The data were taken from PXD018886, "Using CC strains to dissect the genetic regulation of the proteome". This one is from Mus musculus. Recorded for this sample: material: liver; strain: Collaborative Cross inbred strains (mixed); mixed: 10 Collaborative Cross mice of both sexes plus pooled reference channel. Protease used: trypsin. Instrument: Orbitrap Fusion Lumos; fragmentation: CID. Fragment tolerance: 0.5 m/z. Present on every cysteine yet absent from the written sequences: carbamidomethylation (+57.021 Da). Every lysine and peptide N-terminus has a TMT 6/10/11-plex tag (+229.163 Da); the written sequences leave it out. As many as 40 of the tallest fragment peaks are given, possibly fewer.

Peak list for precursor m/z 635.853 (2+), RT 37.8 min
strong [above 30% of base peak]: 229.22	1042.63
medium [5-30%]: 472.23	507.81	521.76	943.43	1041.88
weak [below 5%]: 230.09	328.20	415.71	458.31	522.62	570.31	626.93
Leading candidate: HENYGLVPL
Match probability: 99%
Matched intensity: 92%; Backbone bonds with an ion: 4 of 8; Stretches of unproven order: H1-G5
Peaks accounted for: y2 229.22, y3 328.20, b5++ 415.71, b6 943.43, b6++ 472.23, b7 1042.63, b7++ 521.76, b8++ 570.31